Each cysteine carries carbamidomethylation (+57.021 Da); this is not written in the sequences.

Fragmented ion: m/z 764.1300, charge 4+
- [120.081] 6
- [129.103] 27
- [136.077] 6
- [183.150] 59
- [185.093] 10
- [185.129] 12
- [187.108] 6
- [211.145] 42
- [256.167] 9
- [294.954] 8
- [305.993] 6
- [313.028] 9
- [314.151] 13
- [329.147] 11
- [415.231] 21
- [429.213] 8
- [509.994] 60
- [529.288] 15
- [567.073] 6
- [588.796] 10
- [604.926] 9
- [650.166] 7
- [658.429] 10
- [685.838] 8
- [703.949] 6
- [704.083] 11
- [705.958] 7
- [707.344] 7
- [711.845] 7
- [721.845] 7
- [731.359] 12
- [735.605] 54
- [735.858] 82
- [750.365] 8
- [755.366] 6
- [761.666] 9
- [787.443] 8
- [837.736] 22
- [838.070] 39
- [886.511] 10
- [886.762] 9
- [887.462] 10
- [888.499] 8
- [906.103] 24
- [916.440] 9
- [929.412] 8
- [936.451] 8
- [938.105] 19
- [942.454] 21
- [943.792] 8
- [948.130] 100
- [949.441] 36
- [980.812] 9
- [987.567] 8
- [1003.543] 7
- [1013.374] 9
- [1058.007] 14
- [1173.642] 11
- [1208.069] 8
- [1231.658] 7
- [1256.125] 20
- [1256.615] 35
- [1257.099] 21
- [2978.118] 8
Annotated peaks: y5 658.429; y7 +N[+0.9840]D 888.499; y8 +V 987.567; y12++ 750.365; y15++ +LMQ 936.451; y20++ 1208.069; y21++ +P 1256.615; y21+++ 838.070; y25+++ 980.812; y25++++ 735.858; b2 +LP 211.145; y1-H2O 129.103; a2 183.150; internal PPSF 429.213; immonium F 120.081
Plausible peptides:
  LPPSFPGNKDELMQHMDEVN[+0.9840]DELIRK: 85%
Molecular formula: C132H209N35O44S2 | Calculated mass: 3052.4634 Da | Precursor error: +9.0 ppm | Backbone bonds with an ion: 9 of 25 | Taxon: Homo sapiens | Observed mass: 3052.491 Da | Residues whose order the peaks leave open: P3-F5, G7-E11, L12-Q14, H15-E18, N20-D21, E22-K26

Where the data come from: Source species: Homo sapiens. Proteins were proteolysed with trypsin. Tandem mass spectra were obtained by HCD.